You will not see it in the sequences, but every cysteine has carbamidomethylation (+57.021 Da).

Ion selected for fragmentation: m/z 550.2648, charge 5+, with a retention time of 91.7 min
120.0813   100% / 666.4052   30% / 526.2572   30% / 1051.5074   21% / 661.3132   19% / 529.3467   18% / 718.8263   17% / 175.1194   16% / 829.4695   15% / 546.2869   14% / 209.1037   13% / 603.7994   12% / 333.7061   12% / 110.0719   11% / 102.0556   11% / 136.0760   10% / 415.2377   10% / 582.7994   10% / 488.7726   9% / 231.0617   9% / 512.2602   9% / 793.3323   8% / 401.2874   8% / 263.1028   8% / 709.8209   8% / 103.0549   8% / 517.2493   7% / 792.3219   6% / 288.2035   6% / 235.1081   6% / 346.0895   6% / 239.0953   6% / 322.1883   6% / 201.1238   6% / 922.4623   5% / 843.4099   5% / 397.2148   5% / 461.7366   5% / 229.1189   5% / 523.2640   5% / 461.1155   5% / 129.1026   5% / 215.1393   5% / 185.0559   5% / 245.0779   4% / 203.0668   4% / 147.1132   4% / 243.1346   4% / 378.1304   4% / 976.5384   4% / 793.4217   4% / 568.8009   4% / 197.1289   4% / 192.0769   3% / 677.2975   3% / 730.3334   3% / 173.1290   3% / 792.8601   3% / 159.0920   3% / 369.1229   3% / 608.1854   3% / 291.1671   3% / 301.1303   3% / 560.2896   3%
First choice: AHLKDLDEEIFDDDDFYHQLLR (confident)
PTMs: none
Calculated mass: 2746.2875 Da
Precursor mass error: +0.1 ppm
Protein match: Protein AATF (AATF, Q9NY61)
Position in protein: 448-469
Organism: Homo sapiens
Measured neutral mass: 2746.288 Da
Assignments:
- 102.06: imm(E)
- 110.07: imm(H)
- 120.08: imm(F)
- 136.08: imm(Y)
- 175.12: y1
- 201.12: DL-CO internal
- 203.07: DD-CO internal
- 209.10: b2
- 215.14: EI-CO internal
- 229.12: DL internal
- 231.06: DD internal
- 235.11: FD-CO internal
- 243.13: EI internal
- 245.08: DE internal
- 263.10: FD internal
- 288.20: y2
- 301.13: YH internal
- 322.19: b3
- 333.71: y5 2+
- 346.09: DDD internal
- 378.13: FDD internal
- 397.21: b7 2+
- 401.29: y3
- 415.24: y6 2+
- 461.12: DDDD internal
- 461.74: b8 2+
- 488.77: y7 2+
- 517.25: b9-H2O 2+
- 526.26: b9 2+
- 529.35: y4
- 546.29: y8 2+
- 582.80: b10 2+
- 603.80: y9 2+
- 661.31: y10 2+
- 666.41: y5
- 709.82: y11-H2O 2+
- 718.83: y11 2+
- 793.42: b7
- 829.47: y6
- 922.46: b8
- 976.54: y7
- 1051.51: b9

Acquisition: The biological source of the sample is Homo sapiens. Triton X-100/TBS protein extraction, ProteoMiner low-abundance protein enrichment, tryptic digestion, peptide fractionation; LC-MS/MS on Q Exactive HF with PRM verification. Conditions of this sample: material: bladder tissue; method: LC-MS/MS, Q Exactive HF. The data were collected using HCD fragmentation.